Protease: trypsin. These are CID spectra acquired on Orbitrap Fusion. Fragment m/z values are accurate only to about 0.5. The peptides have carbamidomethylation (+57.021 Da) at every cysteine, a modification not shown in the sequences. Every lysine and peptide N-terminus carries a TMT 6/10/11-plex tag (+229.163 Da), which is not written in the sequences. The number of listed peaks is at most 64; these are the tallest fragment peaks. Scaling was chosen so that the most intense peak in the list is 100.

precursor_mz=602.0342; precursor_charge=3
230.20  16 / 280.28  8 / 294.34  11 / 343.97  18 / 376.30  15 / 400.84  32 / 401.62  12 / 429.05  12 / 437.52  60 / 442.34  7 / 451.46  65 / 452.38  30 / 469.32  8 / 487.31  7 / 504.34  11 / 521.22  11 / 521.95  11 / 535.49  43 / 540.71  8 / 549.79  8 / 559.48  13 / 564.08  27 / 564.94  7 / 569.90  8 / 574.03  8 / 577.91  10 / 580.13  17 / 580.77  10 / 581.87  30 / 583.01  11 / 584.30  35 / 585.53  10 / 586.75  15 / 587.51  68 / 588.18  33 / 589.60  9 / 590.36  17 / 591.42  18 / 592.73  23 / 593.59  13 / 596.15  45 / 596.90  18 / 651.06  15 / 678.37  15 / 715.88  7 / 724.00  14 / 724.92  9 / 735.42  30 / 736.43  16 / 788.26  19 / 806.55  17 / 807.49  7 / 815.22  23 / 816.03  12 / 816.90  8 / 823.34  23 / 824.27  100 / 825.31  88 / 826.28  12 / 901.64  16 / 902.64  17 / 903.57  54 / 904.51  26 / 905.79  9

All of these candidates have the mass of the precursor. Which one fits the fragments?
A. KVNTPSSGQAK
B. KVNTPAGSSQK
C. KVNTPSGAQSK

Answer: B

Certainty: confident, 99%
Fragment ions: 294.34 [b1²⁺] | 343.97 [b2²⁺] | 376.30 [y1] | 400.84 [b3²⁺] | 451.46 [b4²⁺] | 487.31 [y2-NH3] | 504.34 [y2] | 535.49 [b6²⁺] | 559.48 [a1] | 564.08 [b7²⁺] | 587.51 [b1] | 591.42 [y3] | 596.15 [p-H2O³⁺] | 651.06 [b9²⁺] | 678.37 [y4] | 735.42 [y5] | 736.43 [y5 isotope] | 806.55 [y6] | 807.49 [y6 isotope] | 901.64 [b4] | 903.57 [y7] | 904.51 [y7 isotope]